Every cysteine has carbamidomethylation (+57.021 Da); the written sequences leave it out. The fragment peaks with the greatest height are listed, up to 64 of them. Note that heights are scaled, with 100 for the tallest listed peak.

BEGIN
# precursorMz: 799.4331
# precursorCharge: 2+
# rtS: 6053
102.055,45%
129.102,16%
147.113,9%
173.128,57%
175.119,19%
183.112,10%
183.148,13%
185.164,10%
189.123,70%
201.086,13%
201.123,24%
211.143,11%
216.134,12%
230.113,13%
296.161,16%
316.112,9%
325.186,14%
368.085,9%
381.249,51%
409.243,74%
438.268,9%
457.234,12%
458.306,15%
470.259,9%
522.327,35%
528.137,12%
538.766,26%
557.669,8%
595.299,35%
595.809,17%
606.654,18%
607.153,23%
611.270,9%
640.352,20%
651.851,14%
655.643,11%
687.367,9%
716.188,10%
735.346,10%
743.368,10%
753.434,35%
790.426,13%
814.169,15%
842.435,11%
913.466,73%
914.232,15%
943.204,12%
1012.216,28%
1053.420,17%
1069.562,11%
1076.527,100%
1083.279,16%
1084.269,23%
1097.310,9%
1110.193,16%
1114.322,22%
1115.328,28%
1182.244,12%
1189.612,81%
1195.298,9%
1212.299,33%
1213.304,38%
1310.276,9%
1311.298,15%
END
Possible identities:
1) [Gln->pyro-Glu]-QIAILYCGTHGLLR | 0.99
Theoretical neutral mass: 1596.8446 Da
Explained intensity: 40%
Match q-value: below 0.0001
Peak assignments:
* 175.119 = y1
* 296.161 = b3
* 381.249 = a4
* 409.243 = b4
* 457.234 = y8^2
* 458.306 = y4
* 522.327 = b5
* 538.766 = y9^2
* 651.851 = y11^2
* 687.367 = y12^2
* 753.434 = y7
* 790.426 = precursor-H2O^2
* 913.466 = y8
* 1076.527 = y9
* 1189.612 = y10

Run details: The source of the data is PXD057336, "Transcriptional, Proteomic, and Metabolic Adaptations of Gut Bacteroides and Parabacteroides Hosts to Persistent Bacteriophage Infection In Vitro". Peptides were generated by digestion with trypsin. The fragmentation method was HCD, and the measurements were made on Orbitrap Exploris 480.